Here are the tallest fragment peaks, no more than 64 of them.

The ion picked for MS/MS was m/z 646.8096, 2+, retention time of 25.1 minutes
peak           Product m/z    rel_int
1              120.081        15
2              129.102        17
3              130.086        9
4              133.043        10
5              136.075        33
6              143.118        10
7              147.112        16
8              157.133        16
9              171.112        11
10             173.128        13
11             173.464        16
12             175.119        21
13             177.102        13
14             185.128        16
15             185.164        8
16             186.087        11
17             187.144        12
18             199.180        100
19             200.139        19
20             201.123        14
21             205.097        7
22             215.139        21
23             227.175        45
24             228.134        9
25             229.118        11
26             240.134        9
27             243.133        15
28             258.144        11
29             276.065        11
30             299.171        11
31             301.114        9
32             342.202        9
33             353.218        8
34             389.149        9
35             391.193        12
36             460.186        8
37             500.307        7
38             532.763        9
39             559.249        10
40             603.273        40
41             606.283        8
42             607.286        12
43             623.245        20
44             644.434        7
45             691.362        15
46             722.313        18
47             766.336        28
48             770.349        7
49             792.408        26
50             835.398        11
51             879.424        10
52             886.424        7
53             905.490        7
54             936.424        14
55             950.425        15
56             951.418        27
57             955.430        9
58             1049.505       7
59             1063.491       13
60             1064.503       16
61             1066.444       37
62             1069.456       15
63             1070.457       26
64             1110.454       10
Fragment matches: 136.075: Imm-Y | 175.119: y1 | 199.180: a2 | 227.175: b2 | 301.114: int. DGQ | 342.202: b3 | 391.193: y3 | 603.273: y5 | 766.336: y6 | 951.418: y8 | 1066.444: y9
Best match: LLDGQYPDTDR (near certain)
Modifications: none
Elemental formula: C55H85N15O21
Theoretical neutral mass: 1291.6044 Da
Bond coverage: 6 of 10
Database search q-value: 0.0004
Observed mass: 1291.605 Da
Probably mixed in: IAC[Carbamidomethyl]DLVDEGM[Oxidation]R (2+, m/z 647.79): 185.128: b2 | 460.186: b4 | 623.245: y5 | 722.313: y6 | 835.398: y7 | 950.425: y8 | 1110.454: y9

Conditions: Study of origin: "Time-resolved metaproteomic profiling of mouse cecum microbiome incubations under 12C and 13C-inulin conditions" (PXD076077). Cleavage enzyme: trypsin. Recorded with HCD fragmentation (instrument: Orbitrap Fusion).